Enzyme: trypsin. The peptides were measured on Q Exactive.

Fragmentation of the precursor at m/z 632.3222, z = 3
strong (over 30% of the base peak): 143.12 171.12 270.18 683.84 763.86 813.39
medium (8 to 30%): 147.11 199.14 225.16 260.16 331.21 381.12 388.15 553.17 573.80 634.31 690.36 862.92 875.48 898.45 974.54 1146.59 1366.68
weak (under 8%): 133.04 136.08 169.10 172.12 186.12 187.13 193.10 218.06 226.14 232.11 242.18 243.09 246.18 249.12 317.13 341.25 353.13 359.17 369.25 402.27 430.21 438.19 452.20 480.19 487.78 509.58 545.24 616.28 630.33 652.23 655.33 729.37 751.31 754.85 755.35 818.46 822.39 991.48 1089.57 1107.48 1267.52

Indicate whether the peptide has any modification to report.
Yes, report carbamidomethylation on C5 and carbamidomethylation on C14.

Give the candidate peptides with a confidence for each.
VAVVC[+57.0215]GYGDVGKGC[+57.0215]AAALK (confidence 0.99)

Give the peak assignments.
133.04 (C(cam) immonium) | 136.08 (Y immonium) | 143.12 (a2) | 147.11 (y1) | 186.12 (internal GK) | 218.06 (internal C[+57.0215]G) | 270.18 (b3) | 317.13 (internal VC[+57.0215]G) | 359.17 (internal VVC[+57.0215]) | 369.25 (b4) | 381.12 (internal C[+57.0215]GY) | 430.21 (internal AVVC[+57.0215]) | 487.78 (y10++) | 573.80 (y12++) | 655.33 (y13++) | 683.84 (y14++) | 690.36 (y7) | 754.85 (y15-H2O++) | 755.35 (y15-NH3++) | 763.86 (y15++) | 813.39 (y16++) | 818.46 (y8) | 862.92 (y17++) | 875.48 (y9) | 898.45 (y18++) | 974.54 (y10) | 1089.57 (y11) | 1146.59 (y12) | 1366.68 (y14)

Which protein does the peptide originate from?
Adenosylhomocysteinase (GSMUA_220120.1, A0A804KET5, Musa acuminata), residues 264 to 282; number of other genes with the same peptide: 4.

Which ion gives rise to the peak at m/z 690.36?
m/z 690.36: y7, the last 7 residues (GCAAALK), charge 1+.

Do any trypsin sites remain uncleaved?
1, after K12.